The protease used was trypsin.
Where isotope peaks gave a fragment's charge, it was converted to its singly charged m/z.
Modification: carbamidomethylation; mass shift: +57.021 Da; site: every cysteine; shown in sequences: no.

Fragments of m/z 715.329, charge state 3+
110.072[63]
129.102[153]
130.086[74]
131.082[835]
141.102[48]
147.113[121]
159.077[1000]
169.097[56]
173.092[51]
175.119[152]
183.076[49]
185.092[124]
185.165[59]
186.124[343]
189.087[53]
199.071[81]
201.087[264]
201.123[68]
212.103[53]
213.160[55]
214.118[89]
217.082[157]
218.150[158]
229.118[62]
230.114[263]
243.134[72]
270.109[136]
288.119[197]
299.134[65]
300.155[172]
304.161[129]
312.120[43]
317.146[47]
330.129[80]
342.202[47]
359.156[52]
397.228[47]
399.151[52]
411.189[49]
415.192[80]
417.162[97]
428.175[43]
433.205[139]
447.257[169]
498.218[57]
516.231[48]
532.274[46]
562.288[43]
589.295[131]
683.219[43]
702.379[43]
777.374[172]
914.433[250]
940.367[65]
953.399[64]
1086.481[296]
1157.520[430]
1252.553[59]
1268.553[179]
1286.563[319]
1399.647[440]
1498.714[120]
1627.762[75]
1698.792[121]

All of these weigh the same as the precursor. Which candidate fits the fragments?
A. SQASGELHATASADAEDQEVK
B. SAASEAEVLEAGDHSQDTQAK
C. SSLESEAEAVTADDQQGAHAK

The answer is B.

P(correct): 0.99
Peak assignments: 147.113 -> y1, 218.150 -> y2, 447.257 -> y4, 562.288 -> y5, 777.374 -> y7, 914.433 -> y8, 1086.481 -> y10, 1157.520 -> y11, 1286.563 -> y12, 1399.647 -> y13, 1498.714 -> y14, 1627.762 -> y15, 1698.792 -> y16, 159.077 -> b2, 230.114 -> b3, 317.146 -> b4, 129.102 -> y1-H2O, 130.086 -> y1-NH3, 201.123 -> y2-NH3, 1268.553 -> y12-H2O, 212.103 -> b3-H2O, 299.134 -> b4-H2O, 428.175 -> b5-H2O, 131.082 -> a2, 173.092 -> int EA-CO, 183.076 -> int EA-H2O, 185.165 -> int VL-CO, 189.087 -> int SE-CO, 199.071 -> int SE-H2O, 201.087 -> int EA, 213.160 -> int VL, 217.082 -> int SE, 229.118 -> int EV, 243.134 -> int LE, 270.109 -> int ASE-H2O, 288.119 -> int ASE, 300.155 -> int AEV, 312.120 -> int EAE-H2O, 330.129 -> int EAE, 342.202 -> int EVL, 359.156 -> int AASE, 417.162 -> int SEAE, 110.072 -> immonium H